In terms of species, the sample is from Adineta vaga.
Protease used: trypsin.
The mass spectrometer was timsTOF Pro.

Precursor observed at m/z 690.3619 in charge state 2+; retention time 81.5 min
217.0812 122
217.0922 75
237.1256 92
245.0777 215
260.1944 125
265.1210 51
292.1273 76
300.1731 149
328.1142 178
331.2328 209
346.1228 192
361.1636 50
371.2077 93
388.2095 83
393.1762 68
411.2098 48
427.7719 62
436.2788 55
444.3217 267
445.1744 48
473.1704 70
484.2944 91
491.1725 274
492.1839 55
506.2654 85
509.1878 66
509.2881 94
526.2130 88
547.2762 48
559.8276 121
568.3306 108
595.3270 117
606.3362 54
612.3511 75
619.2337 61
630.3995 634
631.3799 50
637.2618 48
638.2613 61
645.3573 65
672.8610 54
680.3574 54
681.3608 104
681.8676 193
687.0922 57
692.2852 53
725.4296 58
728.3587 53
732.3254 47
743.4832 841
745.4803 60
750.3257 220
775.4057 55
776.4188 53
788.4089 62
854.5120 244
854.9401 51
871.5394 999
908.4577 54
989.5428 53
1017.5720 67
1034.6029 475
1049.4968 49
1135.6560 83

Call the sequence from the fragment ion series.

Precursor: m/z 690.3619; charge: 2+; neutral mass: 1378.709 Da.

From the C-terminus, the y series, with water plus one proton (19.018) as its origin:
y2 260.1944: +241.1766 = possibly K + L/I
y3 331.2328: +71.0384 = A
y4 444.3217: +113.0889 = L/I
y5 630.3995: +186.0778 = W
y6 743.4832: +113.0837 = L/I
y7 871.5394: +128.0562 = Q
y8 1034.6029: +163.0635 = Y
y9 1135.6560: +101.0531 = T
Going from the last y ion to the whole peptide (MH+): 244.06 = possibly D + E

b-ion ladder, read starting at the N-terminus, from a single proton (1.007):
b2 245.0777: +244.0704 = possibly D + E, or M(+15.99) + P
b3 346.1228: +101.0451 = T
b4 509.1878: +163.0650 = Y
b6 750.3257: +241.1379 = possibly L/I + Q
b8 1049.4968: +299.1711 = possibly L/I + W
Last b -> MH+ - H2O (whole peptide): 312.21 = maybe R + R

Sequence with mass gaps: <244.0704>TYQLWLA<241.1766>. L = Leu or Ile.

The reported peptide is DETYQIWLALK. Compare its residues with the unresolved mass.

Gap 244.0704 -> DE (244.070)
Gap 241.1766 -> LK (241.179)
The whole peptide comes to 1378.713 Da, against 1378.709 measured.

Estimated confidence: 0.99
Ions assigned: 217.08 a2 | 237.13 internal-TY-CO | 245.08 b2 | 260.19 y2 | 265.12 internal-TY | 292.13 internal-YQ | 300.17 internal-IW | 328.11 b3-H2O | 331.23 y3 | 346.12 b3 | 371.21 internal-WLA | 393.18 internal-TYQ | 436.28 y7++ | 444.32 y4 | 484.29 internal-IWLA | 491.17 b4-H2O | 506.27 internal-TYQI | 509.19 b4 | 509.29 y8-NH3++ | 568.33 y9++ | 619.23 b5-H2O | 630.40 y5 | 681.36 parent-H2O++ | 732.33 b6-H2O | 743.48 y6 | 750.33 b6 | 854.51 y7-NH3 | 871.54 y7 | 1017.57 y8-NH3 | 1034.60 y8 | 1049.50 b8 | 1135.66 y9